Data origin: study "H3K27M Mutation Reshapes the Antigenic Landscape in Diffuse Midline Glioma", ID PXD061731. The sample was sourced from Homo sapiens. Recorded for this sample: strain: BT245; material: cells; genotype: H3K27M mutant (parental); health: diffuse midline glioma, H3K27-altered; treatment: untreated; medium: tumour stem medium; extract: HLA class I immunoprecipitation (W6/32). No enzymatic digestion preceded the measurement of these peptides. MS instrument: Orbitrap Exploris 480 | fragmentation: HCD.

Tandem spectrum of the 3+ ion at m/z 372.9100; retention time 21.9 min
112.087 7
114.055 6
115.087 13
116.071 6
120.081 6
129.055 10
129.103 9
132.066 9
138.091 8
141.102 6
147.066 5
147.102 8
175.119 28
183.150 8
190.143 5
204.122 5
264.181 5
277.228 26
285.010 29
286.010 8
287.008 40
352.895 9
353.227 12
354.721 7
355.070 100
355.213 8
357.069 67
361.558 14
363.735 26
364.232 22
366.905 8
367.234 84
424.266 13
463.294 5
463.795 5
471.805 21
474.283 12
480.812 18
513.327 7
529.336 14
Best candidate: RLFGIRAKR
Reliability: near certain, 98%
Calculated monoisotopic mass: 1115.7040 Da; Bond coverage: 4 of 8; Protein: Large ribosomal subunit protein eL13 (RPL13, P26373); Measured neutral mass: 1115.708 Da; Stretches of unproven order: F3-G4, I5-K8
Fragment matches: {"112.087": "imm R-NH3", "120.081": "imm F", "175.119": "y1", "366.905": "precursor-H2O(3+)", "367.234": "precursor-NH3(3+)", "424.266": "y7(2+)", "463.294": "b8-NH3(2+)", "463.795": "b8-NH3(2+) isotope", "471.805": "b8(2+)", "474.283": "b4", "480.812": "y8(2+)", "513.327": "y4-NH3"}